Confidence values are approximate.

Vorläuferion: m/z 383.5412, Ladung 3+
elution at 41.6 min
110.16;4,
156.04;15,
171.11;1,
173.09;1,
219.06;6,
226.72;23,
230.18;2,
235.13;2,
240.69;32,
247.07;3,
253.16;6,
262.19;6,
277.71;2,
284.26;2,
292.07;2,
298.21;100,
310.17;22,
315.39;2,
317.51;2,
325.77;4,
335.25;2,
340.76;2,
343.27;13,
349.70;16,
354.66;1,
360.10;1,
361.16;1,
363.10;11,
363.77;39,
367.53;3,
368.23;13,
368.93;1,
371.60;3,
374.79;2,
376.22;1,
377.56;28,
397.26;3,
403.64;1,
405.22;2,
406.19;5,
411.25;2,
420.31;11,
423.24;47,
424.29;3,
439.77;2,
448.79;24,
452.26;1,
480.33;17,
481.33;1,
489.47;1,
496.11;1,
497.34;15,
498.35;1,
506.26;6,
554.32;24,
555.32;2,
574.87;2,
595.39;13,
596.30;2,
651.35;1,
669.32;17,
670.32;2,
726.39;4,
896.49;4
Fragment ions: y1 +H 156.04, y2 +P 253.16, y3 +G 310.17, y4 +L 423.24, y5 +M 554.32, y5++ 277.71, y6 +D 669.32, b1 +[+229.1629]-L 343.27, b2 +H 480.33, b2++ 240.69, b3 +D 595.39, b3++ 298.21, b4 +M 726.39, b4++ 363.77, b5++ +L 420.31, b6 +G 896.49, b6++ 448.79, b7++ +P 497.34, y2-H2O 235.13, y3-H2O 292.07, b5-H2O++ 411.25, b6-H2O++ 439.77, a1 315.39, p-H2O+++ 377.56, Imm-H 110.16, y4 iso1 424.29, b2 iso1 481.33, y5 iso1 555.32, b3 iso1 596.30, y6 iso1 670.32
Putative peptide: [+229.1629]-LHDMLGPH 99%
Modified residues: a TMT 6/10/11-plex tag on the N-terminus; Calculated mass: 1147.6011 Da; Share of listed intensity explained: 78%; Bond coverage: 7 of 7; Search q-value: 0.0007; Protein: Chromodomain-helicase-DNA-binding protein 4 (CHD4, Q14839); Cleavage: one end was not made by the enzyme

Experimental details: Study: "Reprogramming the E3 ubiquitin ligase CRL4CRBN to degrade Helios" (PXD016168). Species sampled: Homo sapiens. The sample: run type: fraction series; strain: Jurkat; material: cells; health: T-cell acute lymphoblastic leukemia cell line; time: 4 hours; tmt channels: vehicle (DMSO) x3, ALV1 1 µM, ALV2 1 µM; fraction: 15. The digestion used trypsin. MS/MS on Orbitrap Fusion Lumos, fragmentation by CID. The fragment scans are low resolution (about ±0.5 m/z).